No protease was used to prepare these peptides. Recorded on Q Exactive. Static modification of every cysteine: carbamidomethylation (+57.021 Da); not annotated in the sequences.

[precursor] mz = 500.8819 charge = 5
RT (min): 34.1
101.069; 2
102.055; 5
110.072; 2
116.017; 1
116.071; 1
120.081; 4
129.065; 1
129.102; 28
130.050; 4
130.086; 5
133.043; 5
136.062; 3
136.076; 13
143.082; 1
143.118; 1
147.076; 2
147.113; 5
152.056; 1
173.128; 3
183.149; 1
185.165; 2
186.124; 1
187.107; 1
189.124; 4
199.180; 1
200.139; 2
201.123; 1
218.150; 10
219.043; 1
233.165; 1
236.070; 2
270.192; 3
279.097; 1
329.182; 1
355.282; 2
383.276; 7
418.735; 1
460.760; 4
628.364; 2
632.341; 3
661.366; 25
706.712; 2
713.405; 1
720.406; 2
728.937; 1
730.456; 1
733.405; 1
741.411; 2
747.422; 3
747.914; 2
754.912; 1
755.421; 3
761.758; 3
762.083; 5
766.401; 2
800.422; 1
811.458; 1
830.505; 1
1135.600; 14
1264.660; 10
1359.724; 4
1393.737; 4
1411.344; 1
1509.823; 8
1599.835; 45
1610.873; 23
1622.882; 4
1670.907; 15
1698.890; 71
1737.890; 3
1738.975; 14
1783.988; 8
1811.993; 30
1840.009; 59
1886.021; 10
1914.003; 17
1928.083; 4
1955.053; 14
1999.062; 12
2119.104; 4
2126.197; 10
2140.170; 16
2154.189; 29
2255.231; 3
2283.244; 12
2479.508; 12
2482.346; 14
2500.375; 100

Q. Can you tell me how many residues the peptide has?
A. It contains 21 residues.

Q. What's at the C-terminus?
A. K, lysine.

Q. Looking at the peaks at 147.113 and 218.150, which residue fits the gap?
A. The peaks are 71.037 apart, matching alanine (A) with residue mass 71.037.

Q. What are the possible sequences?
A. {"RLIYDTKGRFAVHRITPEEAK": 0.99}

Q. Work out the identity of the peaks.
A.
102.055  Imm-E
110.072  Imm-H
120.081  Imm-F
129.102  y1-H2O
130.086  y1-NH3
136.076  Imm-Y
147.113  y1
200.139  y2-H2O
201.123  y2-NH3
218.150  y2
270.192  b2
329.182  y3-H2O
355.282  a3
383.276  b3
661.366  b5
706.712  y18^3
761.758  b19^3
1610.873  y14
1738.975  y15
1840.009  y16
1928.083  b16
1955.053  y17
2126.197  a18
2154.189  b18
2255.231  a19
2283.244  b19
2500.375  precursor

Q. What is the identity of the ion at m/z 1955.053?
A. The peak at m/z 1955.053 is y17: the last 17 residues (DTKGRFAVHRITPEEAK), charge 1+.

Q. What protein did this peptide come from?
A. Small ribosomal subunit protein eS4 (Rps4x, P62702), residues 100 to 120.

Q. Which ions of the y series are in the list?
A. y1, y2, y14, y15, y16, y17 and y18.

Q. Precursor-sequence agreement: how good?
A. Theory gives m/z 500.8815; the error is then +0.8 ppm.